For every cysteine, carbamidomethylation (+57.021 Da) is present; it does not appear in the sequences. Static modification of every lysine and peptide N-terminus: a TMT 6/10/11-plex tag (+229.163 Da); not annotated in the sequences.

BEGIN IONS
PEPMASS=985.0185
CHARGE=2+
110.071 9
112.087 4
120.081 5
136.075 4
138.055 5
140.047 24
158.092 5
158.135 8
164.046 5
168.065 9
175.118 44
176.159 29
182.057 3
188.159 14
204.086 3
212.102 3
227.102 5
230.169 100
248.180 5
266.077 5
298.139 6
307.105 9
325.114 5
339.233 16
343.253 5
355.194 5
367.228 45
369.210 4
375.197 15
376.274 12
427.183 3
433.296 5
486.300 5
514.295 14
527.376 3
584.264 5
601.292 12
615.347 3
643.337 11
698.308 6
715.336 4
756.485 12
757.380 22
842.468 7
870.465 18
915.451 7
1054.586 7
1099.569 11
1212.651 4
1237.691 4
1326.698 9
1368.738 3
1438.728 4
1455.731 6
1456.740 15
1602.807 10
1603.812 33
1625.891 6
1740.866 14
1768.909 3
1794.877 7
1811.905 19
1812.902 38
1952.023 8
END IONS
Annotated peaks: 175.118 is y1 +R, 375.197 is y3 +AE, 601.292 is y5 +PE, 715.336 is y6 +N, 915.451 is y8 +TV, 1099.569 is y10 +IA, 1212.651 is y11 +I, 1326.698 is y12 +N, 1455.731 is y13 +E, 1602.807 is y14 +F, 367.228 is b1 +H, 514.295 is b2 +F, 643.337 is b3 +E, 757.380 is b4 +N, 870.465 is b5 +I, 1054.586 is b7 +IA, 1368.738 is b10 +TVN, 158.092 is y1-NH3, 584.264 is y5-NH3, 698.308 is y6-NH3, 339.233 is a1, 486.300 is a2, 615.347 is a3, 842.468 is a5, 212.102 is internal NP, 227.102 is internal PE, 298.139 is internal PEA, 427.183 is internal PEAE, 110.071 is Imm-H, 112.087 is Imm-R-NH3, 120.081 is Imm-F, 230.169 is cleaved tag
Peptide: HFENIIATVNPEAER
ID confidence: 0.99
Could also be: none found
Modifications: only the fixed ones; Elemental formula: C84[13C]4H138N23[15N]O27; Monoisotopic mass: 1968.0268 Da; Matched intensity: 57%; Bonds covered: 10 of 14; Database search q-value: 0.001; Organism: Nematostella vectensis; Neutral mass: 1968.022 Da; Order not shown by the fragments: I6-A7, T8-V9, P11-E12, A13-E14

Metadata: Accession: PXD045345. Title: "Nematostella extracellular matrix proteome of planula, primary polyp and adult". Source organism: Nematostella vectensis. The sample: material: decellularized mesoglea (extracellular matrix). The digestion used trypsin. Acquisition instrument: Q Exactive.